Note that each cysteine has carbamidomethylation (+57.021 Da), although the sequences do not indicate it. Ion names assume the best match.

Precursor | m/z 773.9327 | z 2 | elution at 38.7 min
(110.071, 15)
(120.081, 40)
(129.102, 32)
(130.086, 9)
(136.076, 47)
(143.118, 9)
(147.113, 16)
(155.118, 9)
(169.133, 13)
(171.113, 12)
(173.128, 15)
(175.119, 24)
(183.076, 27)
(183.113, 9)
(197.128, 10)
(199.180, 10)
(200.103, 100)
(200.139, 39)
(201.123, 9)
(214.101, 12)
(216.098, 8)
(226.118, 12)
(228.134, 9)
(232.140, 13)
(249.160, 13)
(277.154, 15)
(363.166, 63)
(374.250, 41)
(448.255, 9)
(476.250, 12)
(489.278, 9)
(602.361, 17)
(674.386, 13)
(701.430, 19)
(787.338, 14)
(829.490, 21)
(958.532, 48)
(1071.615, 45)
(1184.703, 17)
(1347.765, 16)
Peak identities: y1 (175.119); y3 (374.250); y4 (489.278); y5 (602.361); y6 (701.430); y7 (829.490); y8 (958.532); y9 (1071.615); y10 (1184.703); y11 (1347.765); y11^2 (674.386); b2 (200.103); b3 (363.166); b4 (476.250); b2-NH3 (183.076); a4 (448.255); int KA (200.139); int QV (228.134); int YL-CO (249.160); int YL (277.154); immonium Y (136.076)
Putative IDs:
1. AQYLLEQVLDKAR (confidence 99%)
PTMs: none
Taxon: Aliivibrio salmonicida
Observed mass: 1545.851 Da
Order not shown by the fragments: A1-Q2, K11-A12

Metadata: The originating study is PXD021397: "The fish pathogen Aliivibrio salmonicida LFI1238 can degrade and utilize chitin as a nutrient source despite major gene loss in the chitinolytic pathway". The sample derives from Aliivibrio salmonicida LFI1238. Experimental condition: strain: LFI1238; medium: minimal medium with 1% beta-chitin as sole carbon source; time: mid-exponential phase. The proteins were cleaved with trypsin. Recorded with HCD fragmentation (instrument: Q Exactive).